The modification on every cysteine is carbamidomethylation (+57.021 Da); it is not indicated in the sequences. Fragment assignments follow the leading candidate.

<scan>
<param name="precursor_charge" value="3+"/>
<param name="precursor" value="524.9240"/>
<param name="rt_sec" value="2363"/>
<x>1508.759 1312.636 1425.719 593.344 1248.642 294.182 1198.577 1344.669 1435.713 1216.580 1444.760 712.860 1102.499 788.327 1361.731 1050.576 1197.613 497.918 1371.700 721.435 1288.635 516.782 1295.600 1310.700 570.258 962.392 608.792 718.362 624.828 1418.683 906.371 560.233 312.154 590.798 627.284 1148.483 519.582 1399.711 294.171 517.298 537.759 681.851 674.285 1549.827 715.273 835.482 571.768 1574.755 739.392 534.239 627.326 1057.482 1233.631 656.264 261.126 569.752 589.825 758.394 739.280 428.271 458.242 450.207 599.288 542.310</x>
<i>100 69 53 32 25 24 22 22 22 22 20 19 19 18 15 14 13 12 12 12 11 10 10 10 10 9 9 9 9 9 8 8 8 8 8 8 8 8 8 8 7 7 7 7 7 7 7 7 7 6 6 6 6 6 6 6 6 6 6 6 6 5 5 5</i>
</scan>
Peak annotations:
- 294.182: y2
- 593.344: y4
- 721.435: y5
- 835.482: y6
- 1050.576: y8
- 1197.613: y9
- 1312.636: y10
- 1425.719: y11
- 261.126: b2
- 516.782: y8-H2O 2+
- 590.798: y9-NH3 2+
- 1248.642: y10-CH4SO
- 1295.600: y10-NH3
- 312.154: b3-CH4SO
- 674.285: b6-CH4SO
- 788.327: b7-CH4SO
- 962.392: b8-H2O
- 1102.499: b9-CH4SO
- 1148.483: b9-H2O
- 542.310: NKWI internal
Peptide call: M[Oxidation]LDM[Oxidation]TNNKWIKF, 0.99
Modified residues: oxidation on M1 and oxidation on M4
Chemical formula: C70H109N17O20S2
Monoisotopic mass: 1571.7476 Da
Precursor mass error: +1.6 ppm
Bonds covered: 8 of 11

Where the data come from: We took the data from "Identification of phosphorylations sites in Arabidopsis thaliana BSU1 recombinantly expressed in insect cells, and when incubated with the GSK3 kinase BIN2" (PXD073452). Organism of origin: Arabidopsis thaliana. The digest was prepared with chymotrypsin.